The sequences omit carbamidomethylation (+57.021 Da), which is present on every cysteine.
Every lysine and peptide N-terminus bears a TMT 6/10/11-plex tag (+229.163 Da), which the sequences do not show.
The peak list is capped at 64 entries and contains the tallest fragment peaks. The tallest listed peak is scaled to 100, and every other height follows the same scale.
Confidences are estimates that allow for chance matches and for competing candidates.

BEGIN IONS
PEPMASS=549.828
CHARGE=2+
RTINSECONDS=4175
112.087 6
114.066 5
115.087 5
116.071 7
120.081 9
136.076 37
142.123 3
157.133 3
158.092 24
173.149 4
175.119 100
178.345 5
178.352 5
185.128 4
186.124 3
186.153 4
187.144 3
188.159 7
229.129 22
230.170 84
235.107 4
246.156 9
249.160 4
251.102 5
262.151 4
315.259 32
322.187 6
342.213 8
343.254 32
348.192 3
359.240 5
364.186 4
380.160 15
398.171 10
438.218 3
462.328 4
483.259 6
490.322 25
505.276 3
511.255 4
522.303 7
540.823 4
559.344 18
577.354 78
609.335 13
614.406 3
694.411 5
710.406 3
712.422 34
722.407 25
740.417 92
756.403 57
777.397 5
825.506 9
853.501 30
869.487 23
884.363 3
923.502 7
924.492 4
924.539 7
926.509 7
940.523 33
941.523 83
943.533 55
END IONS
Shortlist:
1. IFSYIAR: more likely than not, 65%
2. LFSYLAR: less likely, 35%
Peaks accounted for (top candidate): 175.12 = y_1 | 246.16 = y_2 | 359.24 = y_3 | 522.30 = y_4 | 609.34 = y_5 | 756.40 = y_6 | 343.25 = b_1 | 490.32 = b_2 | 577.35 = b_3 | 740.42 = b_4 | 853.50 = b_5 | 924.54 = b_6 | 158.09 = y_1-NH3 | 229.13 = y_2-NH3 | 342.21 = y_3-NH3 | 505.28 = y_4-NH3 | 559.34 = b_3-H2O | 722.41 = b_4-H2O | 315.26 = a_1 | 462.33 = a_2 | 712.42 = a_4 | 825.51 = a_5 | 540.82 = precursor-H2O++ | 157.13 = int(IA-CO) | 185.13 = int(IA) | 235.11 = int(FS) | 251.10 = int(SY) | 348.19 = int(YIA) | 364.19 = int(SYI) | 380.16 = int(FSY-H2O) | 398.17 = int(FSY) | 511.26 = int(FSYI) | 112.09 = Imm-R-NH3 | 120.08 = Imm-F | 136.08 = Imm-Y | 230.17 = tag ion

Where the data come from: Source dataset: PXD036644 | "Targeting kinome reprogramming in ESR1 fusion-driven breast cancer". Species in the dataset: Homo sapiens and Mus musculus. Conditions of this sample: material: patient-derived xenograft tumor; clinical group: ER-positive breast cancer; fraction: 05. Enzymatic digestion was performed using trypsin. The instrument was LTQ Orbitrap, and the fragmentation method was HCD.